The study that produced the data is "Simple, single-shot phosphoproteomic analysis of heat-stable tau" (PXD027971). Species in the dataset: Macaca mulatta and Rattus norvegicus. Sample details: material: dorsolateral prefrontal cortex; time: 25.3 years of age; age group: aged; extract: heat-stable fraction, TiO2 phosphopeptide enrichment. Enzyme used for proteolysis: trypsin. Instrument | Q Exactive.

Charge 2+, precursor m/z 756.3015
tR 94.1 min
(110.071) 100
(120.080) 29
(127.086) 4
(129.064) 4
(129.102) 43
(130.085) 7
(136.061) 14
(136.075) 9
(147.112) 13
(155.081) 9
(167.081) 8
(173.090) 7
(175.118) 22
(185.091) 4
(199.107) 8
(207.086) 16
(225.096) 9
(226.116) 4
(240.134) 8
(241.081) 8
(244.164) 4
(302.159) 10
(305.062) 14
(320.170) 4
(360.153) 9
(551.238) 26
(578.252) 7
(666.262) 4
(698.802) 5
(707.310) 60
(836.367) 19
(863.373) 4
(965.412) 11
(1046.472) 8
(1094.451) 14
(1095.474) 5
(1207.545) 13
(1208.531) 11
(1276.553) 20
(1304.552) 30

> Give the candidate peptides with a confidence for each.
HS[Phospho]LEEGLDMMNR - near certain

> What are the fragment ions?
immonium H at 110.071, y1 at 175.118, b2-H3PO4 at 207.086, b2 at 305.062, b3-H3PO4 at 320.170, int LDM at 360.153, y4 at 551.238, b5-H3PO4 at 578.252, y5 at 666.262, precursor-H3PO4++ at 707.310, y7 at 836.367, b8-H3PO4 at 863.373, y8 at 965.412, y9 at 1094.451, y10 at 1207.545, y11-H3PO4 at 1276.553

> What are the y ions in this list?
y1, y4, y5, y7, y8, y9 and y10.

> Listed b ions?
b2.

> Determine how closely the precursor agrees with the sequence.
Calc. m/z 756.3046, error -4.0 ppm.

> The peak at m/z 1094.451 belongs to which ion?
That's y9 at m/z 1094.451, in other words the last 9 residues (EEGLDMMNR), charge 1+.